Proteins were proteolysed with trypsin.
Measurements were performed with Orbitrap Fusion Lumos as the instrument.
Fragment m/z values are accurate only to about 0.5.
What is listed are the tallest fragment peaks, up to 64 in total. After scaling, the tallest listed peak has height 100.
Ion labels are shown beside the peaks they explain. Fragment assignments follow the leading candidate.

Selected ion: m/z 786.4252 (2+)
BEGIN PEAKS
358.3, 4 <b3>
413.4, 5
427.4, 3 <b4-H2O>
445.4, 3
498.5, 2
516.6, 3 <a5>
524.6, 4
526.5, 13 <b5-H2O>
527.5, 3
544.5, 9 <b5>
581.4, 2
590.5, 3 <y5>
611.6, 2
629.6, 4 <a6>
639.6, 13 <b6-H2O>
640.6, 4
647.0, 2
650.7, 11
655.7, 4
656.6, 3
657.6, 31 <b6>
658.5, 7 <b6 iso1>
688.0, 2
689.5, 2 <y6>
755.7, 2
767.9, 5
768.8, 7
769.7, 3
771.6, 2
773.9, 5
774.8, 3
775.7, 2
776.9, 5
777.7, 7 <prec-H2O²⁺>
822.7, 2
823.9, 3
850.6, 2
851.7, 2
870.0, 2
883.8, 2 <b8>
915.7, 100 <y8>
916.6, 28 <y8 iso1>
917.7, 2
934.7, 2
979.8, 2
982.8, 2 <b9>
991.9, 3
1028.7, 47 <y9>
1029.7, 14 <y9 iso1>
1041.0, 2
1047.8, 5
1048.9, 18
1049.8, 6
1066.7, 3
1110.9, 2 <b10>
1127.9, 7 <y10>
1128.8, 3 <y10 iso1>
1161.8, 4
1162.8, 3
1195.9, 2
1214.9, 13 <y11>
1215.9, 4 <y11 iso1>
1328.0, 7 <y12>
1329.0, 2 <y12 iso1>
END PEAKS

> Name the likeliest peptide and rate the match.
1. PFLSVLPEVQTADR: 99%

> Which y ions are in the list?
y5, y6, y8, y9, y10, y11 and y12.

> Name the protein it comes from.
Translocon Sec61/SecY plug domain-containing protein (SELMODRAFT_271933, D8SWB1), residues 13 to 26 (not unique: other genes encoding it, 1).